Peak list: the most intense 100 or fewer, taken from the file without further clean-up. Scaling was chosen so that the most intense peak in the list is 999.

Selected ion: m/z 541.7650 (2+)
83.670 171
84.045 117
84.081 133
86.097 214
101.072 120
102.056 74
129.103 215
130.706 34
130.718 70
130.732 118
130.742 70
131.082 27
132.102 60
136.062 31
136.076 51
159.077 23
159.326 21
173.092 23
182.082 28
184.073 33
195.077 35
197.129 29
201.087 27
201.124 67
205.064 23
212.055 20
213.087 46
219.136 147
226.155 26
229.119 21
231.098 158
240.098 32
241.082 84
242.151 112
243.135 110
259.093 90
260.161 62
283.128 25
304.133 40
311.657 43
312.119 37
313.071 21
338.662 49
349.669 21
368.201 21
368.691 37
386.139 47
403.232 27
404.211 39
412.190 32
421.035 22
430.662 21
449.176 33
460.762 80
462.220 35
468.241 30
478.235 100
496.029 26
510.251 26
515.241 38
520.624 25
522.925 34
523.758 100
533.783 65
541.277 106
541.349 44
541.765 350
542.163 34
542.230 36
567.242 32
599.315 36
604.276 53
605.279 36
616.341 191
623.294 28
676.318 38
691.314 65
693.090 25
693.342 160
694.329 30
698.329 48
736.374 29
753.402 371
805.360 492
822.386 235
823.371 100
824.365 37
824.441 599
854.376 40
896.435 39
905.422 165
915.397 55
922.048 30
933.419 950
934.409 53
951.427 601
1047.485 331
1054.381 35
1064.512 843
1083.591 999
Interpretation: EEAHRAEQL
Confidence in the match: high
Other possibilities: none in contention
Theoretical neutral mass: 1081.5152 Da
Precursor mass error: +0.2 ppm
Explained intensity: 49%
Organism: Homo sapiens
Observed mass: 1081.515 Da
Order not fixed by the main ion series: none
Ions assigned: 132.10 y1+ +L | 260.16 y2+ +Q | 616.34 y5+ +RAE | 753.40 y6+ +H | 824.44 y7+ +A | 259.09 b2+ +EE | 623.29 b5+ +AHR | 694.33 b6+ +A | 823.37 b7+ +E | 412.19 b7++ | 951.43 b8+ +Q | 242.15 y2-H2O+ | 243.14 y2-NH3+ | 599.32 y5-NH3+ | 736.37 y6-NH3+ | 368.20 y6-H2O++ | 368.69 y6-NH3++ | 404.21 y7-NH3++ | 468.24 y8-H2O++ | 241.08 b2-H2O+ | 312.12 b3-H2O+ | 449.18 b4-H2O+ | 676.32 b6-H2O+ | 338.66 b6-H2O++ | 805.36 b7-H2O+ | 933.42 b8-H2O+ | 934.41 b8-NH3+ | 102.06 a1+ | 231.10 a2+ | 541.77 precursor++ | 173.09 internal-EA-CO | 201.09 internal-EA | 84.05 E-H2O immonium | 86.10 L/I immonium | 101.07 Q immonium

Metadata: The biological source of the sample is Homo sapiens. Experimental condition: material: xenograft tumor from NSG mouse; clinical group: acute myeloid leukemia; extract: MHC class I peptides. There was no protease digestion in this experiment. Note that the instrument was Q Exactive HF.